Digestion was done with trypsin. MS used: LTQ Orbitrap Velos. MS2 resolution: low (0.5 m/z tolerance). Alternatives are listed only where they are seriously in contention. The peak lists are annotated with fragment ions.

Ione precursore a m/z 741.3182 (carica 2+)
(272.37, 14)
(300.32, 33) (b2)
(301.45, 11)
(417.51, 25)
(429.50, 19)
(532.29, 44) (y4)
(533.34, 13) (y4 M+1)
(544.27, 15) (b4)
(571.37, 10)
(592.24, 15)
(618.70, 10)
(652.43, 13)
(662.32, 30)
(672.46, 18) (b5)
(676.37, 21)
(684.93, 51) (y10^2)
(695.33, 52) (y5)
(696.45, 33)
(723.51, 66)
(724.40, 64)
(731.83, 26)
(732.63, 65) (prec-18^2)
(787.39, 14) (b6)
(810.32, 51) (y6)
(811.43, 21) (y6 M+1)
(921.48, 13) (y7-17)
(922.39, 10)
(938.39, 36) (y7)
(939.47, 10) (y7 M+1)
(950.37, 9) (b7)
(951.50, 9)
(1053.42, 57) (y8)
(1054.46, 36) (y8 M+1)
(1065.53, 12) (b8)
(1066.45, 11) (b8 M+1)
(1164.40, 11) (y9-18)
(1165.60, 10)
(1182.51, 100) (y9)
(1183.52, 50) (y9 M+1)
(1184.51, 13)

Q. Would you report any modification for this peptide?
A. The answer is no.

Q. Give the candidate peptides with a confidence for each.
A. LWEDQDYDNQR
Chance of being right: 99%

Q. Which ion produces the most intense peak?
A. At m/z 1182.51: y9, corresponding to the last 9 residues (EDQDYDNQR), charge 1+.

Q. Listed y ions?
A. y4, y5, y6, y7, y8, y9 and y10.